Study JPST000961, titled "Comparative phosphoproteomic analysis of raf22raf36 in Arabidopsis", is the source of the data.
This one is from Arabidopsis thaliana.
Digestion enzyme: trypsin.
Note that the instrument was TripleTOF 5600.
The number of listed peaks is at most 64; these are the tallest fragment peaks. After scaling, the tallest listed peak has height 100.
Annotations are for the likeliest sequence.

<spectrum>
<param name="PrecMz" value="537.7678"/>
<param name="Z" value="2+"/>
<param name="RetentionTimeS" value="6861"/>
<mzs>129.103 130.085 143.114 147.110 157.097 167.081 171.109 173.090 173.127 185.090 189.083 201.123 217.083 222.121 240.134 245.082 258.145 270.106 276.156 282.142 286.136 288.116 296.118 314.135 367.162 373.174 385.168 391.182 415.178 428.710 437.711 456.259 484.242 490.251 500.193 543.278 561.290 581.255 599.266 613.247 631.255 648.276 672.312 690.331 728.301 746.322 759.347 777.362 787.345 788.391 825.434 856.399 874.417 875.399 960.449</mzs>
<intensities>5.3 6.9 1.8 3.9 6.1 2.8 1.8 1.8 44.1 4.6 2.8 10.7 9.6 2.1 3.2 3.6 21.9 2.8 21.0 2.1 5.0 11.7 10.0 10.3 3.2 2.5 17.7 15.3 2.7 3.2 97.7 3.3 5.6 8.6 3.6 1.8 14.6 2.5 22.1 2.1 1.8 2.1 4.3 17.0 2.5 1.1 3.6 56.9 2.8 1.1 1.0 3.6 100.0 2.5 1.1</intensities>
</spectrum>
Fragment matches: 129.103 = y1-H2O, 130.085 = y1-NH3, 147.110 = y1, 173.127 = a2, 201.123 = b2, 217.083 = internal SE, 258.145 = y2-H2O, 276.156 = y2, 314.135 = internal PSE, 373.174 = y3-H2O, 391.182 = y3, 428.710 = y8-H2O 2+, 437.711 = y8 2+, 484.242 = internal PSEAV, 490.251 = y4, 543.278 = y5-H2O, 561.290 = y5, 599.266 = internal PSEAVD, 672.312 = y6-H2O, 690.331 = y6, 759.347 = y7-H2O, 777.362 = y7, 856.399 = y8-H2O, 874.417 = y8
Candidates:
1. SLPSEAVDEK - 0.99
Modifications: none | Molecular formula: C45H75N11O19 | Error: -2.8 ppm | Share of listed intensity explained: 81% | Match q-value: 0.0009 | Order taken from the database: S1-L2